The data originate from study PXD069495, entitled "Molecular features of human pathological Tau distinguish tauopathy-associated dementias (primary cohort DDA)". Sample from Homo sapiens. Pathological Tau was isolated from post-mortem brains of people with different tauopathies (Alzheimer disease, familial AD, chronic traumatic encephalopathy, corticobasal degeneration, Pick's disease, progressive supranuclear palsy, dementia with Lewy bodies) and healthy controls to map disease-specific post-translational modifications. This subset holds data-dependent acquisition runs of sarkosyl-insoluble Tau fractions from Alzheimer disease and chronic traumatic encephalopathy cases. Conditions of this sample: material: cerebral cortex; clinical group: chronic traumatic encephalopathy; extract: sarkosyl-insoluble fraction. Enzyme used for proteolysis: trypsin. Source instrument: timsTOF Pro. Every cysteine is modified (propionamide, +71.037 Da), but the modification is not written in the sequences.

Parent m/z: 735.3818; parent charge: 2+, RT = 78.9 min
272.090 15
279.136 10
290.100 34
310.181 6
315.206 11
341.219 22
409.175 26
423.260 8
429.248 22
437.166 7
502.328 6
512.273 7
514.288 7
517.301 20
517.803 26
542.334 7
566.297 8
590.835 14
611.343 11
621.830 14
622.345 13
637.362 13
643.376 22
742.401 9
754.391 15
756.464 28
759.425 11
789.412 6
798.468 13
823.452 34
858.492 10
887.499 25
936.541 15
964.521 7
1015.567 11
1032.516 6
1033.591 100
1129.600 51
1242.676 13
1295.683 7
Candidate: SSDFPLSVDVIYK, 99%
Elemental formula: C68H104N14O22
Monoisotopic mass: 1468.7450 Da
Intensity explained: 48%
Cleavages seen: 8 of 12
Taxon: Homo sapiens
Residues the ladder does not order: S7-V8, D9-V10, Y12-K13
Peak annotations: 272.09 = b3-H2O | 290.10 = b3 | 310.18 = y2 | 409.18 = a4 | 423.26 = y3 | 437.17 = b4 | 512.27 = int PLSVD | 517.30 = y9++ | 590.84 = y10++ | 611.34 = int PLSVDV | 637.36 = y5 | 823.45 = y7 | 936.54 = y8 | 1015.57 = y9-H2O | 1033.59 = y9 | 1295.68 = y11
Likely also present: NLINQMLTINPAK, charge 2, m/z 735.41; its peaks: 341.22 = b3 | 429.25 = y4 | 542.33 = y5 | 643.38 = y6 | 756.46 = y7 | 887.50 = y8 | 1129.60 = y10